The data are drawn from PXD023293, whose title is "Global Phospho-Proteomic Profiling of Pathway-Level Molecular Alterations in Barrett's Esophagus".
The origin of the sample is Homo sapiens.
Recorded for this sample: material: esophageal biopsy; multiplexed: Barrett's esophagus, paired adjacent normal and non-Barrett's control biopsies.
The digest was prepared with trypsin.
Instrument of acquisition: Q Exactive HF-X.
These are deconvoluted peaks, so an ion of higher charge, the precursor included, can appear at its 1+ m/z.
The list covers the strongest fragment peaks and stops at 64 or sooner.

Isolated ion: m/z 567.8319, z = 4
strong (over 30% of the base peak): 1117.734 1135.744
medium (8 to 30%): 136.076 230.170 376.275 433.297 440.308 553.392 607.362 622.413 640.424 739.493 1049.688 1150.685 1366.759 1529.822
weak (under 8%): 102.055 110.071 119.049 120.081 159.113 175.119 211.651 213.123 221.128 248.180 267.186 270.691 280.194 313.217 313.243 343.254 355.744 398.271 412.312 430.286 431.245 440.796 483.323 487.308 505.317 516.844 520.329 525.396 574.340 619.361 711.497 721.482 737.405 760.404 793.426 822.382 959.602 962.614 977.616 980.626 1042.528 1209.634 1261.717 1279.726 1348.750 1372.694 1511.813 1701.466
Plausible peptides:
  [TMT6plex]-PLISVYSEK[TMT6plex]GESSGK[TMT6plex]: very high
Chemical formula: C93[13C]12H173N20[15N]3O31 | Calculated mass: 2267.2981 Da | Explained intensity: 46% | Bond coverage: 12 of 14 | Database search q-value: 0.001 | Organism: Homo sapiens | Precursor neutral mass: 2267.298 Da
Labelled peaks:
102.055  imm(E)
136.076  imm(Y)
230.170  cleaved tag
376.275  y1+
412.312  a2+
433.297  y2+
440.308  b2+
520.329  y3+
525.396  a3+
553.392  b3+
574.340  int SEK[TMT6plex]
607.362  y4+
622.413  b4-H2O+
640.424  b4+
711.497  a5+
721.482  b5-H2O+
737.405  int YSEK[TMT6plex]
739.493  b5+
793.426  y6+
1150.685  y7+
1261.717  y8-H2O+
1279.726  y8+
1348.750  y9-H2O+
1366.759  y9+
1511.813  y10-H2O+
1529.822  y10+